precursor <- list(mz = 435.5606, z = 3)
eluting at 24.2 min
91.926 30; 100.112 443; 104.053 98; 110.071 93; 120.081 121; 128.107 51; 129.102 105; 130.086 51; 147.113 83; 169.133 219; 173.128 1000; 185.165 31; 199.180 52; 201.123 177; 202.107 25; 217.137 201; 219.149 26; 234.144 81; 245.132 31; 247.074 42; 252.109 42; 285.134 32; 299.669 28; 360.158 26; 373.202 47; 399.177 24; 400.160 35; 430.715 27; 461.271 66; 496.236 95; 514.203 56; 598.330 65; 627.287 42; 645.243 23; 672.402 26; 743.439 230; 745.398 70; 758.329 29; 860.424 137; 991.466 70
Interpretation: SLIMDFHNLSK (99%)
PTMs: none | Molecular formula: C58H93N15O17S | Precursor error: +0.4 ppm | Backbone bonds with an ion: 8 of 10 | Protein match: Methyl-accepting chemotaxis sensory transducer (Cthe_3156, A3DK72) | Residues: 107-117 | Neutral mass: 1303.660 Da | Order not fixed by the main ion series: S1-L2, N8-L9
Assigned peaks: y1 at 147.113, y2 at 234.144, y4 at 461.271, y5 at 598.330, y5++ at 299.669, y6 at 745.398, y6++ at 373.202, y7 at 860.424, y7++ at 430.715, y8 at 991.466, y8++ at 496.236, b2 at 201.123, y1-H2O at 129.102, y1-NH3 at 130.086, a2 at 173.128, internal IM-CO at 217.137, internal IM at 245.132, internal MD at 247.074, internal HN at 252.109, internal FH at 285.134, internal IMD at 360.158, internal FHN at 399.177, internal DFH at 400.160, internal DFHN at 514.203, immonium M at 104.053, immonium H at 110.071, immonium F at 120.081

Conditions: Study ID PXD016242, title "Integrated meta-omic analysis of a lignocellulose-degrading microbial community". Sample details: organism: SEM1b microbial consortium (Ruminiclostridium thermocellum, Coprothermobacter proteolyticus, Methanothermobacter thermautotrophicus and others); material: cells from culture; medium: spruce cellulose medium; time: 13 h. The enzyme used for digestion was trypsin. Fragment spectra were generated by HCD and measured on Q Exactive.